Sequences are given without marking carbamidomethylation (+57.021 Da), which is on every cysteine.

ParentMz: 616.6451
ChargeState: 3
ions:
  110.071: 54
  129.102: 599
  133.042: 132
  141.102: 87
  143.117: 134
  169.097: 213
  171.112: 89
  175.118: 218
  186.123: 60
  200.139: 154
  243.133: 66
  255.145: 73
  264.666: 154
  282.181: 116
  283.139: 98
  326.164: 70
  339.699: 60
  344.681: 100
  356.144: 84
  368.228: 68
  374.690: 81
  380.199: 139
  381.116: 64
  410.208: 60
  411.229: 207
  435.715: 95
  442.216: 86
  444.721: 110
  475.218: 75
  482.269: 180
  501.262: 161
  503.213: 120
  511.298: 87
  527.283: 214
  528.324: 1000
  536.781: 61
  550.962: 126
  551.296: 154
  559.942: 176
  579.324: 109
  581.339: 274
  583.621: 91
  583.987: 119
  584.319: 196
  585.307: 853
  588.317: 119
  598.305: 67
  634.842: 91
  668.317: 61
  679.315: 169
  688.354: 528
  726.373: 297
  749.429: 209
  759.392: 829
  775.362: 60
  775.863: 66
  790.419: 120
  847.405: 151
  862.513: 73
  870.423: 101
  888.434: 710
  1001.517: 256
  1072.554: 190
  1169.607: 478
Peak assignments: 133.042: imm. C(cam), 141.102: b3-H2O 2+, 143.117: a2, 169.097: internal PA, 171.112: b2, 175.118: y1, 200.139: internal AK, 243.133: internal LE, 264.666: y4 2+, 282.181: b3-NH3, 339.699: b7-H3PO4 2+, 344.681: y5 2+, 368.228: b4-H3PO4, 380.199: y6 2+, 381.116: internal S(ph)NV, 411.229: internal PALE, 435.715: y7-H2O 2+, 444.721: y7 2+, 482.269: b5-H3PO4, 501.262: y8 2+, 511.298: y4-NH3, 528.324: y4, 536.781: y9 2+, 559.942: y14 3+, 581.339: b6-H3PO4, 583.621: y15 3+, 583.987: parent-H3PO4 3+, 584.319: parent-H3PO4 3+ isotope, 585.307: y10 2+, 634.842: y11 2+, 679.315: b6, 688.354: y5, 726.373: y13-H3PO4 2+, 749.429: b8-H3PO4, 759.392: y6, 775.362: y13 2+, 775.863: y13 2+ isotope, 790.419: y14-H3PO4 2+, 847.405: b8, 862.513: b9-H3PO4, 870.423: y7-H2O, 888.434: y7, 1001.517: y8, 1072.554: y9, 1169.607: y10
Possible peptides: {"VAKS(ph)NVPALEACPQKR": "99%"}
Mods: phosphorylation on S4
Chemical formula: C75H131N24O26PS
Error: +0.5 ppm
Share of listed intensity explained: 81%
Cleavages seen: 12 of 15
Neutral mass: 1846.913 Da

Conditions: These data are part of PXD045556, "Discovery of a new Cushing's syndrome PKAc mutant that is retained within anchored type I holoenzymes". Organisms in this study: Escherichia coli and Homo sapiens. Recorded for this sample: material: purified recombinant PKA catalytic subunit; genotype: PKAc W196G; method: nano-LC C18, Orbitrap Fusion, HCD DDA.